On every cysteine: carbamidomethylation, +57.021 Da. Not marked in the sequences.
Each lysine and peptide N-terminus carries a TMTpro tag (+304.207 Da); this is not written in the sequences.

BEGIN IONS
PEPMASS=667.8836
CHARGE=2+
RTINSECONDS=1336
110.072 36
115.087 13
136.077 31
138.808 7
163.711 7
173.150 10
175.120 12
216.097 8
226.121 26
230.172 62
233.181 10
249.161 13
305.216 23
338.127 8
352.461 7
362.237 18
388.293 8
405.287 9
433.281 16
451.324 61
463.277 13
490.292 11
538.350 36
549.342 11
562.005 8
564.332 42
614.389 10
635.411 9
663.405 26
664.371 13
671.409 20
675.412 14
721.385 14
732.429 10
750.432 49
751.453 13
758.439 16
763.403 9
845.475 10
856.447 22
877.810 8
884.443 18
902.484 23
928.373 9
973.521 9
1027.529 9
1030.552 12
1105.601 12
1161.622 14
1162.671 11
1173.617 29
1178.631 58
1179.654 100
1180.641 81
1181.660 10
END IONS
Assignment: GAGSSGYK (prob. 0.99)
Chemical formula: C46[13C]14H97N11[15N]4O18
Cleavages seen: 7 of 7
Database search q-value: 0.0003
From protein: Forkhead box protein K2 (Foxk2, Q3UCQ1)
Measured neutral mass: 1333.753 Da
Stretches of unproven order: none
Fragment matches: immonium Y at 136.077; intact tag at 305.216; b1 at 362.237; a2 at 405.287; b2 at 433.281; y1 at 451.324; b3 at 490.292; y2 at 614.389; b5 at 664.371; y3 at 671.409; b6 at 721.385; y4 at 758.439; y5 at 845.475; b7 at 884.443; y6 at 902.484; y7 at 973.521
Likely also present: SATVSPQYTSHSK (3+, m/z 667.71): b3 at 564.332; b4 at 663.405; y3 at 675.412; b5 at 750.432

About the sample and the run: Taxonomy: Mus musculus. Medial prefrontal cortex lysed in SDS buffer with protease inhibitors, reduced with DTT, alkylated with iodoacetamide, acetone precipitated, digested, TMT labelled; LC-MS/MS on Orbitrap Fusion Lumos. Sample conditions: material: medial prefrontal cortex. Cleaved with trypsin. Mass spectrometer used: Orbitrap Fusion Lumos.